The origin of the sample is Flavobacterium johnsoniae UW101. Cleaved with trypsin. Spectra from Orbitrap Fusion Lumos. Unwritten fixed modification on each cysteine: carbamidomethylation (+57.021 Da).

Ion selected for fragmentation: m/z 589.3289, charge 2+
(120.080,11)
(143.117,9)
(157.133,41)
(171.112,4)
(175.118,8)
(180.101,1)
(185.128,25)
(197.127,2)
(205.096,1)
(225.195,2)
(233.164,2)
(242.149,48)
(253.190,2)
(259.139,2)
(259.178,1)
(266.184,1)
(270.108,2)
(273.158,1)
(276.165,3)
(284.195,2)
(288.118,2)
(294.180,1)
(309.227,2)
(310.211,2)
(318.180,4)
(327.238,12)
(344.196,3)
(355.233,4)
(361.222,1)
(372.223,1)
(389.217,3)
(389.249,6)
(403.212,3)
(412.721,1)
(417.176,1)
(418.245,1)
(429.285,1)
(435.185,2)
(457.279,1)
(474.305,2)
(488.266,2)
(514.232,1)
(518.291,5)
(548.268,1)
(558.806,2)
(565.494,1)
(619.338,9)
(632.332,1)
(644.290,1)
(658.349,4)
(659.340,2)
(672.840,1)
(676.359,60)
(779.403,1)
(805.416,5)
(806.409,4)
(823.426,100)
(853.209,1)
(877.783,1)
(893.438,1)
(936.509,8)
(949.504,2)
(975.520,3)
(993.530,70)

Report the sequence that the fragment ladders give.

Precursor at m/z 589.3289 and 2+, hence neutral mass 1176.643 Da.

y series, read from the C-terminus, starting from water plus a proton (19.018):
y1 175.118: +156.100 = R
y2 276.165: +101.047 = T
y3 389.249: +113.084 = L/I
y4 518.291: +129.042 = E
y5 619.338: +101.047 = T
y6 676.359: +57.021 = G
y7 823.426: +147.067 = F
y8 936.509: +113.083 = L/I
y9 993.530: +57.021 = G
Delta mass, final y ion to intact peptide (MH+): 184.12 = possibly A + L/I (order not shown)

Take a proton (1.007) as the start and read the b series from the N-terminus:
b2 185.128: +184.121 = possibly A + L/I (order not shown)
b3 242.149: +57.021 = G
b4 355.233: +113.084 = L/I

What the steps support is [184.121 Da]GLFGTELTR; they leave the rest open. Leu and Ile weigh the same, so both are written L.

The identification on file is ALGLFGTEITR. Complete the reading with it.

184.121 = AL (calculated 184.121)
Calculated mass 1176.650 Da; observed 1176.643 Da.

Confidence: secure
Annotation:
120.08: immonium F
143.12: internal-LG-CO
157.13: a2
171.11: internal-LG
175.12: y1
185.13: b2
205.10: internal-FG
242.15: b3
259.14: y2-NH3
270.11: internal-GTE-H2O
276.17: y2
284.20: internal-LGL
288.12: internal-GTE
318.18: internal-GLF
327.24: a4
355.23: b4
372.22: y3-NH3
389.25: y3
403.21: y7-H2O++
435.19: internal-FGTE
488.27: y9-H2O++
518.29: y4
619.34: y5
658.35: y6-H2O
676.36: y6
805.42: y7-H2O
823.43: y7
936.51: y8
975.52: y9-H2O
993.53: y9